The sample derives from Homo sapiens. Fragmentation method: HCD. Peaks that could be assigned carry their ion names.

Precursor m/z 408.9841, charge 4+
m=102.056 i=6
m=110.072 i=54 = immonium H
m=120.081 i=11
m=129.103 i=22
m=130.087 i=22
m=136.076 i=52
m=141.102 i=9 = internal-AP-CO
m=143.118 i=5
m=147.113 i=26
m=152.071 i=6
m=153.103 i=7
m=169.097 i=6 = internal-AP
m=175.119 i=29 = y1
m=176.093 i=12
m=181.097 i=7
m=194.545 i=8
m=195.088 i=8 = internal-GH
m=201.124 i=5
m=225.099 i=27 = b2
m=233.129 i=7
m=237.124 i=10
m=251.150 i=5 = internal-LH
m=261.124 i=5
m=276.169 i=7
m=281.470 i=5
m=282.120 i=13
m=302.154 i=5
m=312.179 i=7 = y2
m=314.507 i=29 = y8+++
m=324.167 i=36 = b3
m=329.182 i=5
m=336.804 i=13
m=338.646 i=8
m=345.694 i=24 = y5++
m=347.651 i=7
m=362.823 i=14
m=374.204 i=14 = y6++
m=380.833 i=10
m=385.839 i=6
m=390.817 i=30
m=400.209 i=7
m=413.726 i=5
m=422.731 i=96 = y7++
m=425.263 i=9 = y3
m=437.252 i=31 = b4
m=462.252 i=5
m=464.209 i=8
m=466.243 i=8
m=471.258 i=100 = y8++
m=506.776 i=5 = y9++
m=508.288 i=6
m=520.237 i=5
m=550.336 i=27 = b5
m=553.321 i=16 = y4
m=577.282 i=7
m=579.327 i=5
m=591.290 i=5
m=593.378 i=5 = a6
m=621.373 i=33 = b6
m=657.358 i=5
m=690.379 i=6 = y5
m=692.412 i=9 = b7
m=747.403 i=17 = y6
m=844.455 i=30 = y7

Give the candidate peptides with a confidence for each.
* SHVLLAAPPGHQLHR, high

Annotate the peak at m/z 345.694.
Peak at m/z 345.694, assigned y5++: the last 5 residues (HQLHR), charge 2+.